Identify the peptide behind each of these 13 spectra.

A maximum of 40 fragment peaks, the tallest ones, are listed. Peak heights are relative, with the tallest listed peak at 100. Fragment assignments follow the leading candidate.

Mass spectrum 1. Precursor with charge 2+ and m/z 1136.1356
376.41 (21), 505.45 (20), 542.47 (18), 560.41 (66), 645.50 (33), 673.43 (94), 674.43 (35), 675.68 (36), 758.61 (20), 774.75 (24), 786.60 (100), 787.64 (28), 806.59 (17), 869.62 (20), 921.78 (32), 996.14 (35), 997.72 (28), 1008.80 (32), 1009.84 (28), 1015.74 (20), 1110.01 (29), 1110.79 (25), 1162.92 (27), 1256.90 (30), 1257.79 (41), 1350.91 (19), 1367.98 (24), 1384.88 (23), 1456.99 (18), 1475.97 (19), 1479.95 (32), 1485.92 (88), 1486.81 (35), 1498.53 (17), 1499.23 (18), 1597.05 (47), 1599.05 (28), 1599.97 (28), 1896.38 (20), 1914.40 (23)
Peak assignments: {"y1 +K[TMT6plex]": 376.41, "y2 +E": 505.45, "y4 +AV": 675.68, "y5 +V": 774.75, "y6 +F": 921.78, "y7 +S": 1008.80, "y8 +T": 1110.01, "y9 +F": 1256.90, "y10 +Q": 1384.88, "y11 +T": 1485.92, "y12 +I": 1599.05, "b3 +[TMT6plex]-ENS": 560.41, "b4 +L": 673.43, "b5 +I": 786.60, "b7 +TQ": 1015.74, "b8 +F": 1162.92, "b10 +TS": 1350.91, "b12 +FV": 1597.05, "b15 +AVE": 1896.38, "y10-NH3": 1367.98, "b3-H2O": 542.47, "b6-H2O": 869.62, "b7-H2O": 997.72, "b11-H2O": 1479.95, "a4": 645.50, "a5": 758.61, "b4+i": 674.43, "b5+i": 787.64, "y11+i": 1486.81, "y12+i": 1599.97}
Proposed sequence: [TMT6plex]-ENSLITQFTSFVAVEK[TMT6plex] (confidence 99%)
Mods: a TMT 6/10/11-plex tag on the N-terminus and a TMT 6/10/11-plex tag on K16
Calculated monoisotopic mass: 2270.2564 Da
Mass error: +0.1 ppm
Protein's organism: Homo sapiens
Precursor neutral mass: 2270.257 Da

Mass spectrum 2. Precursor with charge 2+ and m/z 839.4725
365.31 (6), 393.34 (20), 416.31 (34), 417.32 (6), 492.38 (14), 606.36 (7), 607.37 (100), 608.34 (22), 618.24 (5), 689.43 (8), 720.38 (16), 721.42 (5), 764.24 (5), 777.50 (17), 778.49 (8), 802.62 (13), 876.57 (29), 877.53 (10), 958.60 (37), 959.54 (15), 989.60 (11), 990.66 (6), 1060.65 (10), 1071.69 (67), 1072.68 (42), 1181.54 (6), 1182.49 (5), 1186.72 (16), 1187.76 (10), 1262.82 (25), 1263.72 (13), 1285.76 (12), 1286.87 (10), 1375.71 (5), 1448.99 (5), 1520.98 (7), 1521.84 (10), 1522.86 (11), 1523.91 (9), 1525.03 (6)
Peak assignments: {"y3 +LQR": 416.31, "y5 +SD": 618.24, "y6 +A": 689.43, "y7 +L": 802.62, "y9 +GV": 958.60, "y10 +I": 1071.69, "y11 +D": 1186.72, "y12 +V": 1285.76, "b1 +[TMT6plex]-Y": 393.34, "b2 +V": 492.38, "b3 +D": 607.37, "b4 +I": 720.38, "b5 +G": 777.50, "b6 +V": 876.57, "b7 +L": 989.60, "b8 +A": 1060.65, "b10 +SD": 1262.82, "b11 +L": 1375.71, "a1": 365.31, "y3+i": 417.32, "b3+i": 608.34, "b4+i": 721.42, "b5+i": 778.49, "b6+i": 877.53, "y9+i": 959.54, "b7+i": 990.66, "y10+i": 1072.68, "y11+i": 1187.76, "b10+i": 1263.72, "y12+i": 1286.87}
Proposed sequence: [TMT6plex]-YVDIGVLASDLQR (confidence 99%)
Mods: a TMT 6/10/11-plex tag on the N-terminus
Calculated monoisotopic mass: 1676.9300 Da
Mass error: +0.3 ppm
Protein's organism: Homo sapiens
Precursor neutral mass: 1676.930 Da

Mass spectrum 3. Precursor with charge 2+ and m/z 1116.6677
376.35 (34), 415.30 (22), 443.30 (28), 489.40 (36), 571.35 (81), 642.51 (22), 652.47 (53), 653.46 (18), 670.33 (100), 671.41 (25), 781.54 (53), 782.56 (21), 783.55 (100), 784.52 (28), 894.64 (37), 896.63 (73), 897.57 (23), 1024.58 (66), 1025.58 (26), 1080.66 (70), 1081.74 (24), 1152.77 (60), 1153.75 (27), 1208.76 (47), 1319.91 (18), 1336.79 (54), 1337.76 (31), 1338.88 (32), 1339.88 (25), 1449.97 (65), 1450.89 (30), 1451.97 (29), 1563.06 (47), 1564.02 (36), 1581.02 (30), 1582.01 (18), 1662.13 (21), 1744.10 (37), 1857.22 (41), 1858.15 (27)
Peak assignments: {"y1 +K[TMT6plex]": 376.35, "y2 +I": 489.40, "y3 +Y": 652.47, "y4 +E": 781.54, "y5 +I": 894.64, "y6 +W": 1080.66, "y7 +Q": 1208.76, "y8 +Q": 1336.79, "y9 +L": 1449.97, "y10 +L": 1563.06, "y11 +V": 1662.13, "b3 +[TMT6plex]-GGV": 443.30, "b4 +Q": 571.35, "b6 +VL": 783.55, "b7 +L": 896.63, "b8 +Q": 1024.58, "b9 +Q": 1152.77, "b10 +W": 1338.88, "b11 +I": 1451.97, "b12 +E": 1581.02, "b13 +Y": 1744.10, "b14 +I": 1857.22, "a3": 415.30, "a5": 642.51, "y4+i": 782.56, "b6+i": 784.52, "b7+i": 897.57, "b8+i": 1025.58, "y6+i": 1081.74, "b9+i": 1153.75, "y8+i": 1337.76, "b10+i": 1339.88, "y9+i": 1450.89, "y10+i": 1564.02, "b12+i": 1582.01, "b14+i": 1858.15}
Proposed sequence: [TMT6plex]-GGVQVLLQQWIEYIK[TMT6plex] (confidence 90%)
Mods: a TMT 6/10/11-plex tag on the N-terminus and a TMT 6/10/11-plex tag on K15
Calculated monoisotopic mass: 2231.3084 Da
Mass error: +5.6 ppm
Protein's organism: Homo sapiens
Precursor neutral mass: 2231.321 Da

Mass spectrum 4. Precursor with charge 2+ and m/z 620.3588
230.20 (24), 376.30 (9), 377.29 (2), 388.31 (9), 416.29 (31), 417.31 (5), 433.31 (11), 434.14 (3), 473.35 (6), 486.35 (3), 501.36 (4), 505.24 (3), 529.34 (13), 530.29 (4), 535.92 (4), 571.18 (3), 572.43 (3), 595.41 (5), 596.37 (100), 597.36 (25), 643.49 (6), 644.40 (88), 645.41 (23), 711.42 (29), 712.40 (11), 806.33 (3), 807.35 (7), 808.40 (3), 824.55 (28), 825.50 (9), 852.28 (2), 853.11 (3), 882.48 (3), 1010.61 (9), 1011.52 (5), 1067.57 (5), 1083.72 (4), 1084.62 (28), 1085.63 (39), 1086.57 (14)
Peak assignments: {"y1 +K[TMT6plex]": 376.30, "y2 +G": 433.31, "y4 +IP": 643.49, "b5": 807.35, "b2-H2O or y2-NH3": 416.29, "b5+i": 808.40}
Proposed sequence: [TMT6plex]-M[Oxidation]GYIPGK[TMT6plex] (confidence 90%)
Mods: a TMT 6/10/11-plex tag on the N-terminus, oxidation on M1 and a TMT 6/10/11-plex tag on K7
Calculated monoisotopic mass: 1238.7099 Da
Mass error: -5.5 ppm
Precursor neutral mass: 1238.703 Da

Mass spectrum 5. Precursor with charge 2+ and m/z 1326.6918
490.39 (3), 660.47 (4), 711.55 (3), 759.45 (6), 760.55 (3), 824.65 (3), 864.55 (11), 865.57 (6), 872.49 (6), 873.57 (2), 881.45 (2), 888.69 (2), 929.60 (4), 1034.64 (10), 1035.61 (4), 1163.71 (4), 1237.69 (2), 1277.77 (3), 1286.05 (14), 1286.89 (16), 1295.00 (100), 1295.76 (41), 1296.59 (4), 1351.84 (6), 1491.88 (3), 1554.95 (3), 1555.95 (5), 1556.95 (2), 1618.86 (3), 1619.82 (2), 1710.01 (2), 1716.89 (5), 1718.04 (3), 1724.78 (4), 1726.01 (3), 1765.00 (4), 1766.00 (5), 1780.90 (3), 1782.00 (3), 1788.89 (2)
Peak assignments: {"y2 +NK[TMT6plex]": 490.39, "y4 +GI": 660.47, "y6 +GF": 864.55, "y8 +GI": 1034.64, "y9 +E": 1163.71, "y11 +GM": 1351.84, "y13 +GM[Oxidation]": 1555.95, "y16 +GPA": 1780.90, "b6": 759.45, "b7 +I": 872.49, "b8 +G": 929.60, "b15": 1618.86, "b17 +GI": 1788.89, "y10-NH3": 1277.77, "b6+i": 760.55, "y6+i": 865.57, "b7+i": 873.57, "y8+i": 1035.61, "y13+i": 1556.95, "b15+i": 1619.82, "y16+i": 1782.00}
Proposed sequence: [TMT6plex]-GIGMGNIGPAGM[Oxidation]GMEGIGFGINK[TMT6plex] (confidence 85%) / [TMT6plex]-GIGMGNIGPAGMGM[Oxidation]EGIGFGINK[TMT6plex] (confidence 15%)
The site of the modification is ambiguous.
Mods: a TMT 6/10/11-plex tag on the N-terminus, oxidation on M12 and a TMT 6/10/11-plex tag on K23
Calculated monoisotopic mass: 2651.3639 Da
Mass error: +1.9 ppm
Protein's organism: Homo sapiens
Precursor neutral mass: 2651.369 Da

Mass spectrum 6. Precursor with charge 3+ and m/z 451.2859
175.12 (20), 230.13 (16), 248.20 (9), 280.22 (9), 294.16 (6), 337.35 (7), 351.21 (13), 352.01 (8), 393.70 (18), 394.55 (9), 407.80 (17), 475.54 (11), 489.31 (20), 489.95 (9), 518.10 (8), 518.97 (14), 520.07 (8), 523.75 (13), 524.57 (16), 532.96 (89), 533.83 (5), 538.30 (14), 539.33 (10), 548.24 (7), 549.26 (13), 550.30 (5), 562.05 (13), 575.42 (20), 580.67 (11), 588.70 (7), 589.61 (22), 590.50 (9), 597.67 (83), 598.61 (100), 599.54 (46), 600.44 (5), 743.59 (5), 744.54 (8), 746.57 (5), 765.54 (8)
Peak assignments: {"y1 +R": 175.12, "y4 +YSI": 538.30, "y6 +NI": 765.54, "b1(2+) +[TMT6plex]-K[TMT6plex]": 294.16, "b2(2+) +N": 351.21, "b3(2+) +I": 407.80, "b4(2+) +Y": 489.31, "b5(2+) +S": 532.96, "b6(2+) +I": 589.61}
Proposed sequence: [TMT6plex]-K[TMT6plex]NIYSIR (confidence 99%)
Mods: a TMT 6/10/11-plex tag on the N-terminus and a TMT 6/10/11-plex tag on K1
Calculated monoisotopic mass: 1350.8389 Da
Mass error: -2.2 ppm
Protein's organism: Staphylococcus aureus
Precursor neutral mass: 1350.836 Da

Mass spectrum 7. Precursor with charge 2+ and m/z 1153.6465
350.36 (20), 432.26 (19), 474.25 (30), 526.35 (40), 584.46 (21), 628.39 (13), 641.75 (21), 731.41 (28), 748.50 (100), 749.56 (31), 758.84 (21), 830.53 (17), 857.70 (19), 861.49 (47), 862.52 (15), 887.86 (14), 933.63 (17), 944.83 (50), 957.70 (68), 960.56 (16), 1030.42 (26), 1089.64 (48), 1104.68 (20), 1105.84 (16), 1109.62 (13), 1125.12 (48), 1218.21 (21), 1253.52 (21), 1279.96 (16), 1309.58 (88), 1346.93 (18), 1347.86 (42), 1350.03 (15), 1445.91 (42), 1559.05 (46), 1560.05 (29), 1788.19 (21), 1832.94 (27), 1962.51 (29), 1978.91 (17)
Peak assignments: {"y4": 474.25, "y9": 957.70, "y10 +F": 1104.68, "y12 +EI": 1346.93, "y13 +V": 1445.91, "y14 +I": 1559.05, "y16 +ND": 1788.19, "b2 +[TMT6plex]-TT": 432.26, "b5 +SND": 748.50, "b6 +I": 861.49, "b7 +V": 960.56, "b8 +E": 1089.64, "b10 +IF": 1350.03, "b15": 1832.94, "b5-NH3": 731.41, "b5+i": 749.56, "b6+i": 862.52, "y10+i": 1105.84, "y14+i": 1560.05}
Proposed sequence: [TMT6plex]-TTSNDIVEIFTVLGIEAVR (confidence 99%)
Mods: a TMT 6/10/11-plex tag on the N-terminus
Calculated monoisotopic mass: 2305.2732 Da
Mass error: +2.3 ppm
Protein's organism: Homo sapiens
Precursor neutral mass: 2305.278 Da

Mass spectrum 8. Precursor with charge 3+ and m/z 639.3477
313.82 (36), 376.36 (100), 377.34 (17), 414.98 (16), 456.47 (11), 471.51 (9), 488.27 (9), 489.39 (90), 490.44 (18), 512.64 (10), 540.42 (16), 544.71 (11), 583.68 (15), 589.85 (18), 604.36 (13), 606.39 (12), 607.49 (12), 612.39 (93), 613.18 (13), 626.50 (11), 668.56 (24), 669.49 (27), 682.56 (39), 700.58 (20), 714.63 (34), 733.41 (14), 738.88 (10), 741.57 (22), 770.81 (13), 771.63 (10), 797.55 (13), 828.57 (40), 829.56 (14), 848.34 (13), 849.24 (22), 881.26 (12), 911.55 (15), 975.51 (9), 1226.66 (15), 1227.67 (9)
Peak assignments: {"y1 +K[TMT6plex]": 376.36, "y2 +I": 489.39, "y3 +H": 626.50, "y3(2+)": 313.82, "y4 +D": 741.57, "y5 +S": 828.57, "y5(2+)": 414.98, "b3 +[TMT6plex]-M[Oxidation]QV": 604.36, "b4 +E": 733.41, "b6 +QN": 975.51, "b10(2+)": 714.63, "b6(2+) or b2-NH3": 488.27, "y11(2+) or b11(2+)": 770.81, "y2+i": 490.44, "y5+i": 829.56}
Proposed sequence: [TMT6plex]-M[Oxidation]QVEQNLSDHIK[TMT6plex] (confidence 99%)
Mods: a TMT 6/10/11-plex tag on the N-terminus, oxidation on M1 and a TMT 6/10/11-plex tag on K12
Calculated monoisotopic mass: 1915.0239 Da
Mass error: -1.4 ppm
Protein's organism: Homo sapiens
Precursor neutral mass: 1915.021 Da

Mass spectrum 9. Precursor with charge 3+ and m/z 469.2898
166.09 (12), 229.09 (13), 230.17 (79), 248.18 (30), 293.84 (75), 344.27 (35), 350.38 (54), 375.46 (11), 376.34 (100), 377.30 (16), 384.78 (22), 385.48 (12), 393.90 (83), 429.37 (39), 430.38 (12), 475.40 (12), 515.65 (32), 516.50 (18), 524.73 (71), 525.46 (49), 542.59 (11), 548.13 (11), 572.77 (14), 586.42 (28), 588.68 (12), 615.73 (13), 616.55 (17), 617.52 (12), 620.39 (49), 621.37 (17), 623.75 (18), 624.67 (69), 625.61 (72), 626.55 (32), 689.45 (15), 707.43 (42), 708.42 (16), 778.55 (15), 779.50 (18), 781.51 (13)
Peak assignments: {"y1 +K[TMT6plex]": 376.34, "y3 +LM": 620.39, "y4 +S": 707.43, "b3 +[TMT6plex]-DQI": 586.42, "b4(2+) +I": 350.38, "b5(2+) +S": 393.90, "b7(2+) +LM": 515.65, "b5-H2O(2+)": 384.78, "y1+i": 377.30, "y3+i": 621.37, "y4+i": 708.42}
Proposed sequence: [TMT6plex]-DQIISLMK[TMT6plex] (confidence 85%) / [TMT6plex]-QLDISFPK[TMT6plex] (confidence 5%)
More than one sequence is compatible with the scan.
Mods: a TMT 6/10/11-plex tag on the N-terminus and a TMT 6/10/11-plex tag on K8
Calculated monoisotopic mass: 1404.8416 Da
Mass error: +4.2 ppm
Protein's organism: Homo sapiens
Precursor neutral mass: 1404.848 Da

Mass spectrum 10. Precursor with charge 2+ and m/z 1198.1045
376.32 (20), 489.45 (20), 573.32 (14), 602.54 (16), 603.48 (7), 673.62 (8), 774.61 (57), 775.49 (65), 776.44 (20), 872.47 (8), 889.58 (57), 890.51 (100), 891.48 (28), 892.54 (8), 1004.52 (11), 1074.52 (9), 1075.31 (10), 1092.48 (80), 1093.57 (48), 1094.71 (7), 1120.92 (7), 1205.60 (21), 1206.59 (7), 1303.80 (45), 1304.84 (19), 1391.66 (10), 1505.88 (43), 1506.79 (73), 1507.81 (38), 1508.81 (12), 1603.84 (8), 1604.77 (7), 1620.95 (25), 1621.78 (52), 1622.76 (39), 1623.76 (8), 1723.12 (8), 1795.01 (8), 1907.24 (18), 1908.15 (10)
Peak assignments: {"y1 +K[TMT6plex]": 376.32, "y2 +I": 489.45, "y3 +L": 602.54, "y4 +A": 673.62, "y5 +T": 774.61, "y6 +D": 889.58, "y9 +IWD": 1303.80, "y11 +SD": 1505.88, "y12 +D": 1620.95, "b4": 573.32, "b6 +SD": 775.49, "b7 +D": 890.51, "b9 +SD": 1092.48, "b10 +I": 1205.60, "b11 +W": 1391.66, "b12 +D": 1506.79, "b13 +D": 1621.78, "b7-H2O": 872.47, "b9-H2O": 1074.52, "y7 or y16(2+)": 1004.52, "y12-NH3 or b13-H2O": 1603.84, "y3+i": 603.48, "b6+i": 776.44, "b7+i": 891.48, "b9+i": 1093.57, "b10+i": 1206.59, "y9+i": 1304.84, "b12+i": 1507.81, "b13+i": 1622.76}
Proposed sequence: [TMT6plex]-GTGQSDDSDIWDDTALIK[TMT6plex] (confidence 99%)
Mods: a TMT 6/10/11-plex tag on the N-terminus and a TMT 6/10/11-plex tag on K18
Calculated monoisotopic mass: 2394.1956 Da
Mass error: -0.5 ppm
Protein's organism: Homo sapiens
Precursor neutral mass: 2394.194 Da

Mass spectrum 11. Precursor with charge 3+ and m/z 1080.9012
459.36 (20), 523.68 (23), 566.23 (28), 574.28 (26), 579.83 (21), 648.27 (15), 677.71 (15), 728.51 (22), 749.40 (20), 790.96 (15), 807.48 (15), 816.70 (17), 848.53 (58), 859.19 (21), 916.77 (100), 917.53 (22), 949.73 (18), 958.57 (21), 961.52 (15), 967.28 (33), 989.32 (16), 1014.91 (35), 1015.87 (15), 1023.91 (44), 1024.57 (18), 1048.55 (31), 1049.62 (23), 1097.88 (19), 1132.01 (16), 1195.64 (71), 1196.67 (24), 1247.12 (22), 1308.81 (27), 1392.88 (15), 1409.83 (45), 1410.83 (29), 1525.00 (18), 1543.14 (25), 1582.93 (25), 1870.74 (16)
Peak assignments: {"y6": 648.27, "y7 +T": 749.40, "y8 +V": 848.53, "y9 +I": 961.52, "y10 +S": 1048.55, "y11 +F": 1195.64, "y12 +I": 1308.81, "y13 +T": 1409.83, "b2 +[TMT6plex]-ND": 459.36, "b5(2+) +DK[TMT6plex]N": 523.68, "b6(2+) +I": 579.83, "b11(2+)": 859.19, "b12(2+) +D": 916.77, "b13(2+) +T": 967.28, "b14(2+) +I": 1023.91, "b18(2+)": 1247.12, "b14-H2O(2+)": 1014.91, "b3 or y5-NH3": 574.28, "b16-H2O(2+) or b16-NH3(2+)": 1132.01, "y14 or b24-H2O(2+)": 1525.00, "y10+i": 1049.62, "y11+i": 1196.67, "y13+i": 1410.83}
Proposed sequence: [TMT6plex]-NDDK[TMT6plex]NILTTWGDTIFSIVTGGEETR (confidence 99%)
Mods: a TMT 6/10/11-plex tag on the N-terminus and a TMT 6/10/11-plex tag on K4
Calculated monoisotopic mass: 3239.6716 Da
Mass error: +3.1 ppm
Protein's organism: Homo sapiens
Precursor neutral mass: 3239.682 Da

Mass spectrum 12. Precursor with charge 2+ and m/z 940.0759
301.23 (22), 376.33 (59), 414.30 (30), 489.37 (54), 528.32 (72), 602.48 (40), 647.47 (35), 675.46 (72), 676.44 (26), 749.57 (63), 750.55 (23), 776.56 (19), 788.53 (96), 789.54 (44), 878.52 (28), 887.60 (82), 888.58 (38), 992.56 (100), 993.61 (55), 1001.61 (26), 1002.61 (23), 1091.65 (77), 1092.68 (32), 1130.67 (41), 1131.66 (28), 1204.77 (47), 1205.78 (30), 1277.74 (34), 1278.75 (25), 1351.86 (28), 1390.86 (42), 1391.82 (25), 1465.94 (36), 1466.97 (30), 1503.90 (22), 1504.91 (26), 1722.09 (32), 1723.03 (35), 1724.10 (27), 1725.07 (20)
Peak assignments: {"y1 +K[TMT6plex]": 376.33, "y2 +L": 489.37, "y3 +L": 602.48, "y4 +F": 749.57, "y5 +E": 878.52, "y6 +N": 992.56, "y7 +V": 1091.65, "y8 +L": 1204.77, "y9 +F": 1351.86, "y10 +N": 1465.94, "b1 +[TMT6plex]-A": 301.23, "b2 +L": 414.30, "b3 +N": 528.32, "b4 +F": 675.46, "b5 +L": 788.53, "b6 +V": 887.60, "b7 +N": 1001.61, "b8 +E": 1130.67, "b9 +F": 1277.74, "b10 +L": 1390.86, "b11 +L": 1503.90, "a4": 647.47, "b4+i": 676.44, "y4+i": 750.55, "b5+i": 789.54, "b6+i": 888.58, "y6+i": 993.61, "y7+i": 1092.68, "b8+i": 1131.66, "y8+i": 1205.78, "b9+i": 1278.75, "b10+i": 1391.82, "y10+i": 1466.97}
Proposed sequence: [TMT6plex]-ALNFLVNEFLLK[TMT6plex] (confidence 99%)
Mods: a TMT 6/10/11-plex tag on the N-terminus and a TMT 6/10/11-plex tag on K12
Calculated monoisotopic mass: 1878.1385 Da
Mass error: -0.6 ppm
Protein's organism: Homo sapiens
Precursor neutral mass: 1878.137 Da

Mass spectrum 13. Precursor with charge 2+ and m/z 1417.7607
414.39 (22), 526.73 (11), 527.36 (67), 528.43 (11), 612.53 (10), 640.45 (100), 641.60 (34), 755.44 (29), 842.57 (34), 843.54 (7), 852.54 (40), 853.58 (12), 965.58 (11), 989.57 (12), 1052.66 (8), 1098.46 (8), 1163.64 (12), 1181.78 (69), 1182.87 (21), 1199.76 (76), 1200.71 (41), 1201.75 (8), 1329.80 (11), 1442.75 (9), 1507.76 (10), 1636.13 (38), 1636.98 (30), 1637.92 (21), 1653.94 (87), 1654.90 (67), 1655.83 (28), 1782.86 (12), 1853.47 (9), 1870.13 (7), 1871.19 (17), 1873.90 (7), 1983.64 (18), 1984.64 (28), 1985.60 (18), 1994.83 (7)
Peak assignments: {"y7": 755.44, "y8 +S": 842.57, "y9 +F": 989.57, "y11 +PL": 1199.76, "y13 +NE": 1442.75, "y15 +PN": 1653.94, "y16 +E": 1782.86, "y17 +S": 1870.13, "y20(2+) +PDL": 1098.46, "b2 +[TMT6plex]-AI": 414.39, "b3 +L": 527.36, "b4 +L": 640.45, "b6 +PD": 852.54, "b7 +L": 965.58, "b8 +S": 1052.66, "b9 +E": 1181.78, "b13": 1636.13, "b9-H2O": 1163.64, "a4": 612.53, "b3+i": 528.43, "b4+i": 641.60, "y8+i": 843.54, "b6+i": 853.58, "b9+i": 1182.87, "y11+i": 1200.71, "b13+i": 1636.98, "y15+i": 1654.90}
Proposed sequence: [TMT6plex]-AILLPDLSEPNNEPLFSPASEVPR (confidence 99%)
Mods: a TMT 6/10/11-plex tag on the N-terminus
Calculated monoisotopic mass: 2833.5065 Da
Mass error: +0.1 ppm
Protein's organism: Homo sapiens
Precursor neutral mass: 2833.507 Da

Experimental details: Sample from Homo sapiens. The study asks how the histone demethylase KDM4C drives growth of KDM4C-amplified basal/triple-negative breast cancer, linking histone H3 tail clipping by cathepsin L to redox metabolism. KDM4C chromatin immunoprecipitation on magnetic beads, on-bead trypsin digestion, C18 cleanup, TMT-10plex labelling, high-pH reversed-phase fractionation, Dionex Ultimate 3000 UHPLC with LTQ Orbitrap Velos. The sample: extract: KDM4C chromatin immunoprecipitation (RIME). Enzyme used for proteolysis: trypsin. Fragment spectra were generated by CID and measured on LTQ Orbitrap Velos. Low-resolution MS/MS; allow 0.5 m/z on fragment masses.